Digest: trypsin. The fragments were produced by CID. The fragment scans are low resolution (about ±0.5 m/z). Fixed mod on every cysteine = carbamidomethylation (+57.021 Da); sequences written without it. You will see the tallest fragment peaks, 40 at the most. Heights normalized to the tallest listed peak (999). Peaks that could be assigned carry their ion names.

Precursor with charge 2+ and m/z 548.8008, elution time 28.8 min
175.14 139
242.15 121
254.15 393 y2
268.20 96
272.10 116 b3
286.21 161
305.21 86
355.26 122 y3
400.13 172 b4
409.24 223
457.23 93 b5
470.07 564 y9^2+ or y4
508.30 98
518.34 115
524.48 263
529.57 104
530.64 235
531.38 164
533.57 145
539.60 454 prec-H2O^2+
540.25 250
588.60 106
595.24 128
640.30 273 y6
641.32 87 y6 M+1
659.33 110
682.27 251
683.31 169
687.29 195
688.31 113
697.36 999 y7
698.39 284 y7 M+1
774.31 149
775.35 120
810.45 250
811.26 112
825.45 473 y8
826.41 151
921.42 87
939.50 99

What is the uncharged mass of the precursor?
Using (m/z − 1.00728) × 2, the mass is 1095.587 Da.

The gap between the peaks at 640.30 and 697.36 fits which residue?
Observed 57.06, residue mass 57.02, matched to glycine (G).

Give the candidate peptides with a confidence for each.
GTIQGGLDTTK(+6.02)
Confidence: near certain

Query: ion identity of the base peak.
m/z 697.36 is labelled y7, which refers to the last 7 residues (GGLDTTK), charge 1+.

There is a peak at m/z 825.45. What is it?
You are looking at y8 at m/z 825.45, which corresponds to the last 8 residues (QGGLDTTK), charge 1+.

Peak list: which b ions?
b3, b4 and b5.

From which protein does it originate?
Perilipin-4 (Plin4, O88492), residues 213 to 223.